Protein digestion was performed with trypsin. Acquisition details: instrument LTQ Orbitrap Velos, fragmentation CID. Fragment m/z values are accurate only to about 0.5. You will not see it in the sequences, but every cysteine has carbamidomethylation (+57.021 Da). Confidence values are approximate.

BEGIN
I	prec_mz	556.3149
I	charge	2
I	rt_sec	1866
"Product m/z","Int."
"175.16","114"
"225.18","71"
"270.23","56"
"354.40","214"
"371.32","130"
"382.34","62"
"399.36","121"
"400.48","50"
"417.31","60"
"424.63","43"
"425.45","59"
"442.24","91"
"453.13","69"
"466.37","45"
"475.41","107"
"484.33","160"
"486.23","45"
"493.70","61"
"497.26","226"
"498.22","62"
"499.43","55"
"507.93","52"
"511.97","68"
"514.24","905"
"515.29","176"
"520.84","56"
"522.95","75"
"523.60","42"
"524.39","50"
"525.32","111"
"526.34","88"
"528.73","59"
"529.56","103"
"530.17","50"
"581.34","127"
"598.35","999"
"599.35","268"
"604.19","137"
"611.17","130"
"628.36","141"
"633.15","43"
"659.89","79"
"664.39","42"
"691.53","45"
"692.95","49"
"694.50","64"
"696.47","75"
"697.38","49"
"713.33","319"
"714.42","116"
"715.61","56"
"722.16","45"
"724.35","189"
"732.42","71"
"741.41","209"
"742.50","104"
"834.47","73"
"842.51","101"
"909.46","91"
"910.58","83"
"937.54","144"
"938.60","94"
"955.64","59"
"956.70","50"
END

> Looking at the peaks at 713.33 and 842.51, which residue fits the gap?
Spacing 129.18 -> glutamate (E), residue mass 129.04.

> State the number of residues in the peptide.
9 residues in total.

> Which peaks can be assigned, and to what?
175.16  y_1+ +R
484.33  y_4+ +LPV
598.35  y_5+ +N
713.33  y_6+ +D
842.51  y_7+ +E
955.64  y_8+ +L
270.23  b_2+ +RL
399.36  b_3+ +E
514.24  b_4+ +D
628.36  b_5+ +N
741.41  b_6+ +L
937.54  b_8+ +PV
466.37  y_4-H2O+
581.34  y_5-NH3+
696.47  y_6-NH3+
382.34  b_3-NH3+
497.26  b_4-NH3+
724.35  b_6-NH3+
371.32  y_3+ or a_3+
498.22  b_4-NH3+ 13C
515.29  b_4+ 13C
599.35  y_5+ 13C
714.42  y_6+ 13C
742.50  b_6+ 13C
938.60  b_8+ 13C

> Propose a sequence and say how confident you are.
1. RLEDNLPVR | very high

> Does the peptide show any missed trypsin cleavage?
The chain stayed uncut after R1, which makes 1.